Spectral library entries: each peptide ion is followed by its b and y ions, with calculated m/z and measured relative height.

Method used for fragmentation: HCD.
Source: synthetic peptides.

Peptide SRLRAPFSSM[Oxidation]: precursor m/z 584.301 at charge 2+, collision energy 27
1) 166.0532 (100) y1+
2) 244.1404 (20) b2+
3) 253.0853 (50) y2+
4) 340.1173 (22) y3+
5) 414.7456 (12) b7++
6) 458.2616 (23) b8++
7) 501.7776 (67) b9++
8) 513.3256 (20) b4+
9) 655.2756 (25) y6+
10) 924.4608 (40) y8+
11) 1002.5479 (8) b9+

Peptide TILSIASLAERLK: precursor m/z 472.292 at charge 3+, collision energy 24
1) 147.1128 (3) y1+
2) 215.1390 (15) b2+
3) 260.1969 (1) y2+
4) 416.2980 (2) y3+
5) 444.2691 (3) y8++
6) 500.8111 (5) y9++
7) 544.3271 (21) y10++
8) 545.3406 (2) y4+
9) 600.8691 (100) y11++
10) 616.3777 (5) y5+
11) 657.4112 (3) y12++
12) 729.4617 (2) y6+
13) 816.4938 (5) y7+
14) 887.5309 (4) y8+

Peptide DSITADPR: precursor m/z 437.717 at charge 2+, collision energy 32
1) 175.1190 (4) y1+
2) 203.0663 (5) b2+
3) 272.1717 (100) y2+
4) 280.1454 (1) y5++
5) 316.1503 (1) b3+
6) 336.6874 (1) y6++
7) 387.1987 (1) y3+
8) 417.1980 (1) b4+
9) 458.2358 (3) y4+
10) 488.2351 (1) b5+
11) 559.2834 (17) y5+
12) 672.3675 (3) y6+

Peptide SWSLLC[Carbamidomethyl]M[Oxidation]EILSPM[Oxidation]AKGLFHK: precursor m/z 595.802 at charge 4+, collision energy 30
1) 147.1128 (14) y1+
2) 201.1201 (31) y5+++
3) 274.1186 (56) b2+
4) 284.1717 (6) y2+
5) 361.1506 (9) b3+
6) 431.2401 (6) y3+
7) 474.2347 (9) b4+
8) 522.7866 (68) y9++
9) 566.3026 (49) y10++
10) 587.3188 (23) b5+
11) 598.6298 (25) y15+++
12) 601.3456 (9) y5+
13) 622.8446 (100) y11++
14) 636.3245 (9) y16+++
15) 674.0191 (8) y17+++
16) 679.3867 (26) y12++
17) 743.9080 (23) y13++
18) 817.4257 (15) y14++
19) 897.4410 (16) y15++
20) 1023.4274 (8) b8+
21) 1044.5659 (6) y9+

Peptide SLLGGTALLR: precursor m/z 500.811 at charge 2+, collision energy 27
1) 175.1190 (3) y1+
2) 201.1234 (70) b2+
3) 288.2030 (3) y2+
4) 314.2074 (9) b3+
5) 315.7003 (1) y6++
6) 371.2289 (2) b4+
7) 400.7531 (21) y8++
8) 428.2504 (1) b5+
9) 457.2951 (1) y9++
10) 472.3242 (7) y4+
11) 529.2980 (1) b6+
12) 573.3719 (5) y5+
13) 600.3351 (1) b7+
14) 630.3933 (21) y6+
15) 687.4148 (100) y7+
16) 713.4192 (1) b8+
17) 800.4988 (66) y8+
18) 913.5829 (1) y9+

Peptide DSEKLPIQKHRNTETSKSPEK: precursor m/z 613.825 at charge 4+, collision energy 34
1) 147.1128 (82) y1+
2) 203.0663 (31) b2+
3) 332.1089 (5) b3+
4) 335.6740 (11) b6++
5) 336.1732 (5) y9+++
6) 373.2082 (44) y3+
7) 388.7111 (4) y7++
8) 471.9075 (11) y12+++
9) 514.6059 (6) y13+++
10) 557.2921 (5) y14+++
11) 559.6287 (16) b14+++
12) 573.2878 (59) b5+
13) 588.3351 (9) y5+
14) 593.3112 (8) b15+++
15) 594.9868 (5) y15+++
16) 622.3219 (15) b16+++
17) 627.3376 (100) y16+++
18) 638.8282 (13) y11++
19) 665.0202 (46) b17+++
20) 665.0323 (46) y17+++
21) 670.3406 (21) b6+
22) 675.3672 (13) y6+
23) 694.0309 (6) b18+++
24) 707.3577 (62) y12++
25) 707.7307 (28) y18+++
26) 726.3818 (6) b19+++
27) 750.7449 (15) y19+++
28) 769.3960 (11) b20+++
29) 771.4052 (47) y13++
30) 776.4149 (20) y7+
31) 783.4247 (16) b7+
32) 835.4344 (41) y14++
33) 891.9765 (9) y15++
34) 932.9792 (6) b16++
35) 940.5029 (34) y16++
36) 997.0267 (7) b17++
37) 997.0449 (7) y17++

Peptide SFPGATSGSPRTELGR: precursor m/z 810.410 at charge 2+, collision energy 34
1) 175.1190 (12) y1+
2) 232.1404 (3) y2+
3) 235.1077 (5) b2+
4) 345.2245 (16) y3+
5) 458.2540 (3) y8++
6) 474.2671 (2) y4+
7) 530.2807 (2) y10++
8) 575.3148 (5) y5+
9) 580.8046 (3) y11++
10) 616.3231 (3) y12++
11) 644.8339 (2) y13++
12) 693.3602 (100) y14++
13) 766.8944 (7) y15++
14) 828.4686 (2) y7+
15) 1045.5061 (3) b11+
16) 1059.5542 (4) y10+
17) 1160.6018 (3) y11+
18) 1275.5964 (6) b13+
19) 1288.6604 (2) y13+
20) 1385.7131 (4) y14+
21) 1445.7019 (5) b15+

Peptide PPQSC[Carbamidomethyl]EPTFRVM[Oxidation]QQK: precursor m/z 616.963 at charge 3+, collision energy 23
1) 147.1128 (11) y1+
2) 323.1714 (8) b3+
3) 575.8055 (100) y9++
4) 699.2767 (47) b6+
5) 763.8582 (38) y12++
6) 787.8582 (25) b13++
7) 827.8875 (22) y13++
8) 851.8875 (57) b14++
9) 876.4138 (68) y14++